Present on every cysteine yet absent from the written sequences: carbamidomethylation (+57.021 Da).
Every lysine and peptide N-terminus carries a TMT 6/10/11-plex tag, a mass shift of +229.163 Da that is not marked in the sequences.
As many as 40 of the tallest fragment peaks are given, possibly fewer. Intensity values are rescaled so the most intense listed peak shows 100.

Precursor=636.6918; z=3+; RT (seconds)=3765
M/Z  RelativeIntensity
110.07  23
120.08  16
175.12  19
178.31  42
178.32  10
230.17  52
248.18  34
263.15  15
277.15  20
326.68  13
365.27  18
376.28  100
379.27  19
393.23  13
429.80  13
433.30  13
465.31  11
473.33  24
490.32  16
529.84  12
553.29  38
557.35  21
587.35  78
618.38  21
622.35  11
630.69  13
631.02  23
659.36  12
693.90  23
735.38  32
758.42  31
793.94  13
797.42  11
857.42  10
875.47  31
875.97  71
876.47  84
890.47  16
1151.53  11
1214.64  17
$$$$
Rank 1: KGLTAEDVNEAFR
Estimated probability: 99%
Monoisotopic mass: 1907.0518 Da; Precursor mass error: +0.9 ppm; Matched intensity: 36%; Bond coverage: 9 of 12; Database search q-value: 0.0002
Fragment ions: 587.35 -> b7²⁺; 230.17 -> cleaved tag; 735.38 -> y6; 758.42 -> b10²⁺; 693.90 -> b9²⁺; 631.02 -> precursor-NH3³⁺; 379.27 -> b3²⁺; 175.12 -> y1; 120.08 -> imm(F); 793.94 -> b11²⁺; 630.69 -> precursor-H2O³⁺; 429.80 -> b4²⁺; 393.23 -> y3; 529.84 -> b6²⁺; 465.31 -> b5²⁺; 1151.53 -> y10

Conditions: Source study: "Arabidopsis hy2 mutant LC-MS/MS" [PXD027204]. The biological source of the sample is Arabidopsis thaliana. Recorded for this sample: strain: Col-4; material: seedlings; genotype: wild type; medium: half-strength Murashige and Skoog, 1% sucrose, agar; fraction: 5. The sample was digested using trypsin. The peptide ions were fragmented by HCD; the mass spectrometer was Orbitrap Fusion Lumos.